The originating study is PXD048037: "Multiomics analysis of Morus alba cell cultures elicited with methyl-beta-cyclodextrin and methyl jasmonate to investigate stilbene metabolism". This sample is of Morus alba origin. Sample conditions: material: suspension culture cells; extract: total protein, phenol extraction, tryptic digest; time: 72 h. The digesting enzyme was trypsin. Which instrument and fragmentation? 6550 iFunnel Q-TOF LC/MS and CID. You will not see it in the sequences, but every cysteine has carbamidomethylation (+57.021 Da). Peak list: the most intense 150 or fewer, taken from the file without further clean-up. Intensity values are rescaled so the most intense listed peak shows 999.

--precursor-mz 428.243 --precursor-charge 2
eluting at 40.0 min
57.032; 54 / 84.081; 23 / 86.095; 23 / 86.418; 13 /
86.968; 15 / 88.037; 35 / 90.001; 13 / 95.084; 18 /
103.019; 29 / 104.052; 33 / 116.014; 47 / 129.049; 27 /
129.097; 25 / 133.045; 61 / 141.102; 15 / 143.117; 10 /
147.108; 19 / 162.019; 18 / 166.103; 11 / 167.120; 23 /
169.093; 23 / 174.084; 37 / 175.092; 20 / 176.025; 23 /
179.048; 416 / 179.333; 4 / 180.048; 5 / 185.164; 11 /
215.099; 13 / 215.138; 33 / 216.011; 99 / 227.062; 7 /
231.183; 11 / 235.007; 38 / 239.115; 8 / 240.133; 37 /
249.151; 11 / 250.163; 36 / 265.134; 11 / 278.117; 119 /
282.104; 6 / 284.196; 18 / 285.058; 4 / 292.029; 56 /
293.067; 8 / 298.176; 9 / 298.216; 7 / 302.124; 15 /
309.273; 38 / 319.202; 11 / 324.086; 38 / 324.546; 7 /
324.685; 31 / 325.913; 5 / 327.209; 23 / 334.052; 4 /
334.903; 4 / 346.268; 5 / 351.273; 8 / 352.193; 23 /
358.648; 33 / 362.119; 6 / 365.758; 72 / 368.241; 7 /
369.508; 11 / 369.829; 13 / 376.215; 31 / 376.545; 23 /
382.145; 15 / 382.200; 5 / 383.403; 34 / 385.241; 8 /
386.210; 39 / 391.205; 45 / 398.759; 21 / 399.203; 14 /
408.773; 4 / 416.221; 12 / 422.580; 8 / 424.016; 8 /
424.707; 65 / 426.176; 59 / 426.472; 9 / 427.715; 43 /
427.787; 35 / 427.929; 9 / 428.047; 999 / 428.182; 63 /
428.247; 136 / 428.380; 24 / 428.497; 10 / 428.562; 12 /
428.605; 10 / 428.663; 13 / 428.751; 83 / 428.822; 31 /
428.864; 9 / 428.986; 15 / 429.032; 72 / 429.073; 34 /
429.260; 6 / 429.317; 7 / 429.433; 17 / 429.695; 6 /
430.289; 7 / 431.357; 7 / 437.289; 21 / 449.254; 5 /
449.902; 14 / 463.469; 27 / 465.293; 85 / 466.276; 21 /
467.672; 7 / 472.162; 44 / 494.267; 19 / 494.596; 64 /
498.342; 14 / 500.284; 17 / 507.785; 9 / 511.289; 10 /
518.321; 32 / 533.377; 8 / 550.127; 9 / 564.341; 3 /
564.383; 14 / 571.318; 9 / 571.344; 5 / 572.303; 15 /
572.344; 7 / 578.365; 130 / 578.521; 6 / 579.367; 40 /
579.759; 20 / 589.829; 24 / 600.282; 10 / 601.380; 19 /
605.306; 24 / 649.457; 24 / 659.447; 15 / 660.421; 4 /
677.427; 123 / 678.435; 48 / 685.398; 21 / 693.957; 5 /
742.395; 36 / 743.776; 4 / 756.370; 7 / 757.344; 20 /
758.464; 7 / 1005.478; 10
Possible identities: {"ITHLIVC": 0.98}
Mods: only the fixed ones; Explained intensity: 21%; Bond coverage: 6 of 6; Specificity: one end was not made by the enzyme; Residues whose order the peaks leave open: none
Peak annotations: 179.048 = y1+ | 278.117 = y2+ | 391.205 = y3+ | 742.395 = y6+ | 215.138 = b2+ | 352.193 = b3+ | 578.365 = b5+ | 677.427 = b6+ | 86.095 = L/I immonium | 180.048 = y1+ isotope | 579.367 = b5+ isotope | 678.435 = b6+ isotope